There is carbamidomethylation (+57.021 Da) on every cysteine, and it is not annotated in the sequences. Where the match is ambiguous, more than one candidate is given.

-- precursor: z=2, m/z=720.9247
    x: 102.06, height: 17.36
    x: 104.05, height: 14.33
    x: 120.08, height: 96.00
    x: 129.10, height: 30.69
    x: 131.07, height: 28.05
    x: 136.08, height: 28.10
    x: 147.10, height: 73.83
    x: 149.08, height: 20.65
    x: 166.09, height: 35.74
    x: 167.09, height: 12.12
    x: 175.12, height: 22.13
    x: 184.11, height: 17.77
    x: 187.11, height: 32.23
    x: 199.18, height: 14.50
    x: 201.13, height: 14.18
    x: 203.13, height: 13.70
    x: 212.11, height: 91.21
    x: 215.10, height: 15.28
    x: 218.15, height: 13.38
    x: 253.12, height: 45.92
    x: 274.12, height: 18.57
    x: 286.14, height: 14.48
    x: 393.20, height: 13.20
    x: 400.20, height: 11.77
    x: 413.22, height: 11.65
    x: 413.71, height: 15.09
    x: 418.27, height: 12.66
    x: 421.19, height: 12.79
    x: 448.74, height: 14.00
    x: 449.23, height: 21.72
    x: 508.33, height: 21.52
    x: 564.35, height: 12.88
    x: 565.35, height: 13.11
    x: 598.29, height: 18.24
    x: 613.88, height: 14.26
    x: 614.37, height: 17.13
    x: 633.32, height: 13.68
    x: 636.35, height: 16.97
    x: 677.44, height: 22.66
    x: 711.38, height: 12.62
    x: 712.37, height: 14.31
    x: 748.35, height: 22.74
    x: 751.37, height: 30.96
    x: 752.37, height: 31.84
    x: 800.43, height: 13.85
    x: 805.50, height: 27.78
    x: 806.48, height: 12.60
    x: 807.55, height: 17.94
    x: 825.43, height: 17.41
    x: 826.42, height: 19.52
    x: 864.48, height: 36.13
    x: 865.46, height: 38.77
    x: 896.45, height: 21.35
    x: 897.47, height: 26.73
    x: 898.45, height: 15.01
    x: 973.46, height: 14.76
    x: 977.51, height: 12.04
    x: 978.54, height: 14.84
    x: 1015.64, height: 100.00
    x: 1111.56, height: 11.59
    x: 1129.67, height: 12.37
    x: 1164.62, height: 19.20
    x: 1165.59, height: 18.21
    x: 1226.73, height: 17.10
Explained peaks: [(136.08, "immonium Y"), (175.12, "y1"), (187.11, "a2"), (215.10, "b2"), (508.33, "y8 2+"), (564.35, "y4"), (565.35, "y9 2+"), (613.88, "y10 2+"), (614.37, "y10 2+ isotope"), (636.35, "b6"), (677.44, "y5"), (805.50, "y6"), (1015.64, "y8"), (1129.67, "y9"), (1226.73, "y10")]
Shortlist: {"DVPNPLQILYIR": "very high"}
Theoretical neutral mass: 1439.8136 Da
Mass error: +14.7 ppm
Explained intensity: 25%
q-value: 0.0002
From protein: FAD synthase (FLAD1, Q8NFF5)
Position in protein: 426-437
Measured neutral mass: 1439.835 Da
Peptide ends: one end was not made by the enzyme
Residues whose order the peaks leave open: D1-V2, P5-L6, L9-I11

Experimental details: This one is from Homo sapiens. Conditions of this sample: strain: HK-2; material: cells. Digestion: trypsin. Note that the data were acquired on Q Exactive with HCD fragmentation.